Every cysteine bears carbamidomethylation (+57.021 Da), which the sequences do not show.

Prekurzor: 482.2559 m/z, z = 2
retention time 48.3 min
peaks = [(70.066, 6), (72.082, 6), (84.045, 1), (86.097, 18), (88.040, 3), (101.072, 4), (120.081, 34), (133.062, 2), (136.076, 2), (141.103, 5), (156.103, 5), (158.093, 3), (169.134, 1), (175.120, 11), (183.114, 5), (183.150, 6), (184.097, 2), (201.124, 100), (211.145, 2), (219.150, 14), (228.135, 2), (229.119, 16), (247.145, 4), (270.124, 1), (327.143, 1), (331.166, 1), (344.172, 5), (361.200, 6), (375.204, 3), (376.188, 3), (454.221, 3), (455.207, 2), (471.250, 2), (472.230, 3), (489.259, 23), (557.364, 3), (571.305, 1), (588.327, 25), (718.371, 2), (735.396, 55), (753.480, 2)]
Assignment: DIFVQWR
Certainty: 99%
PTMs: none
Precursor mass error: -0.2 ppm
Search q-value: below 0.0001
Precursor neutral mass: 962.497 Da
Order not fixed by the main ion series: D1-I2
Peak identities: 72.082 [V immonium], 84.045 [Q-NH3 immonium], 86.097 [L/I immonium], 88.040 [a1], 101.072 [Q immonium], 120.081 [F immonium], 158.093 [y1-NH3], 175.120 [y1], 201.124 [a2], 219.150 [int(FV-CO)], 228.135 [int(VQ)], 229.119 [b2], 247.145 [int(FV)], 344.172 [y2-NH3], 361.200 [y2], 375.204 [int(FVQ)], 376.188 [b3], 471.250 [y3-H2O], 472.230 [y3-NH3], 489.259 [y3], 571.305 [y4-NH3], 588.327 [y4], 718.371 [y5-NH3], 735.396 [y5]

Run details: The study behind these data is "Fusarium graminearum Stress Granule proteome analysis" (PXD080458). Sample origin: Fusarium graminearum. Recorded for this sample: extract: stress granule-enriched fraction. Digestion protease: trypsin. Mass spectrometer: Q Exactive.